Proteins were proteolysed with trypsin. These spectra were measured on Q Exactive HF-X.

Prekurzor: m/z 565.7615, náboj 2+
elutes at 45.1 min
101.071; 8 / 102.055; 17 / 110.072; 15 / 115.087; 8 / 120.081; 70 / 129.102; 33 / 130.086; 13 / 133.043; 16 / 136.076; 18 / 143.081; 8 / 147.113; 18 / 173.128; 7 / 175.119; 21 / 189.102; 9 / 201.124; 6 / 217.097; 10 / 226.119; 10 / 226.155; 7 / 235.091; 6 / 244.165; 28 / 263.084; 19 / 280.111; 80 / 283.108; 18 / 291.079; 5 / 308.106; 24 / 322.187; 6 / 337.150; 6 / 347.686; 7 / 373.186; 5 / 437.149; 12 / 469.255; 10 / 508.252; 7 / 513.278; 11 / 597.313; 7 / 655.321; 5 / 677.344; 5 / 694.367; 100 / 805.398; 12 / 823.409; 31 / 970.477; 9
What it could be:
1) C[Carbamidomethyl]FEPQFFR: 0.99
Modifications: carbamidomethylation on C1
Chemical formula: C53H71N13O13S
Precursor mass error: +6.1 ppm
Share of listed intensity explained: 64%
Bond coverage: 7 of 7
Order not fixed by the main ion series: none
Assignments:
101.071; 8 (imm Q) / 102.055; 17 (imm E) / 110.072; 15 (unknown) / 115.087; 8 (unknown) / 120.081; 70 (imm F) / 129.102; 33 (unknown) / 130.086; 13 (unknown) / 133.043; 16 (a1) / 136.076; 18 (unknown) / 143.081; 8 (unknown) / 147.113; 18 (unknown) / 173.128; 7 (unknown) / 175.119; 21 (y1) / 189.102; 9 (unknown) / 201.124; 6 (unknown) / 217.097; 10 (unknown) / 226.119; 10 (int(PQ)) / 226.155; 7 (unknown) / 235.091; 6 (unknown) / 244.165; 28 (unknown) / 263.084; 19 (unknown) / 280.111; 80 (a2) / 283.108; 18 (unknown) / 291.079; 5 (unknown) / 308.106; 24 (b2) / 322.187; 6 (y2) / 337.150; 6 (unknown) / 347.686; 7 (y5²⁺) / 373.186; 5 (int(PQF)) / 437.149; 12 (b3) / 469.255; 10 (y3) / 508.252; 7 (unknown) / 513.278; 11 (unknown) / 597.313; 7 (y4) / 655.321; 5 (unknown) / 677.344; 5 (y5-NH3) / 694.367; 100 (y5) / 805.398; 12 (y6-H2O) / 823.409; 31 (y6) / 970.477; 9 (y7)